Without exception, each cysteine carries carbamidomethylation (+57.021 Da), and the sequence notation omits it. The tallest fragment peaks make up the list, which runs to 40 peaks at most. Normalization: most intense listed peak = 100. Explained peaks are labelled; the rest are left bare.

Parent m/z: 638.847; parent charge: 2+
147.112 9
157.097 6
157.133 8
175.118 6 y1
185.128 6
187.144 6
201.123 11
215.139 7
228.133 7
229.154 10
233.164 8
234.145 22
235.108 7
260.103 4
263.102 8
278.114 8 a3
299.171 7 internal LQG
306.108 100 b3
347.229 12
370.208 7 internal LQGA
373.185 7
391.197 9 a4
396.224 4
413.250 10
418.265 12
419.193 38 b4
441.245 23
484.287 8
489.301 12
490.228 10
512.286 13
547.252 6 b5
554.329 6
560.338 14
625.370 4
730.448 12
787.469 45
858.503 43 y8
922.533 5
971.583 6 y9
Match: M(+15.99)GTLQGAALRSR - 0.75
Observed mass: 1275.679 Da

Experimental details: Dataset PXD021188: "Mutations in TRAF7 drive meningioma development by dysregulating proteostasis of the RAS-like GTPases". This sample is of Homo sapiens origin. Tryptic digests of meningeal cells; about 3 µg peptides on an Ultimate 3000 RSLCnano with in-house C18 column and 140 min gradient, coupled to a Q Exactive HF; data-dependent top-16 acquisition, positive mode, HCD. Recorded for this sample: material: primary meningeal cells; extract: tryptic digest, total proteome. The protease here was trypsin. Note that the instrument was Q Exactive HF.